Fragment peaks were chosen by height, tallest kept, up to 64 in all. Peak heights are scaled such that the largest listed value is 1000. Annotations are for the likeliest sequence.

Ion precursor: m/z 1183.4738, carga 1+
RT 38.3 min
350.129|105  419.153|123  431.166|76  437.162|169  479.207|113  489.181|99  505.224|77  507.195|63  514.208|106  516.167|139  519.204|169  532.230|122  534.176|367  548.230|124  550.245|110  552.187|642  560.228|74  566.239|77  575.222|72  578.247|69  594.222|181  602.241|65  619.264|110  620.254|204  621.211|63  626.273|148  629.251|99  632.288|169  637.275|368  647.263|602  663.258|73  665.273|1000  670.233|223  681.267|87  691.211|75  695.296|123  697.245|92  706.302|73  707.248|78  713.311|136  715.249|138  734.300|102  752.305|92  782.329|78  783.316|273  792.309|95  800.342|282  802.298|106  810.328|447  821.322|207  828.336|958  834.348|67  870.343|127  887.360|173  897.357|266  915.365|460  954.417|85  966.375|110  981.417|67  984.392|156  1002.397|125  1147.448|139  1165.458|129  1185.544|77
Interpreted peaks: 350.129: b3, 437.162: b4, 479.207: internal SDLY, 519.204: y4, 534.176: b5-H2O, 552.187: b5, 632.288: y5, 637.275: a6, 647.263: b6-H2O, 665.273: b6, 800.342: a7, 810.328: b7-H2O, 828.336: b7, 834.348: y7, 887.360: a8, 897.357: b8-H2O, 915.365: b8, 981.417: y8, 984.392: b9-H2O, 1002.397: b9, 1165.458: parent-H2O
Candidate peptides:
1) DSFSDLYSSY (prob. 99%)
Modified residues: none; Chemical formula: C53H70N10O21; Cleavages seen: 8 of 9; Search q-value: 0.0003

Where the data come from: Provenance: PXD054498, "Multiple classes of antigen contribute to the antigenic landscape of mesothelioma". The specimen is from Homo sapiens. Sample conditions: material: pleural effusion cells; clinical group: epithelioid malignant pleural mesothelioma; extract: HLA class I peptides (W6/32 immunoprecipitation). Enzyme: none (no digestion step). MS instrument: Bruker Daltonics timsTOF series.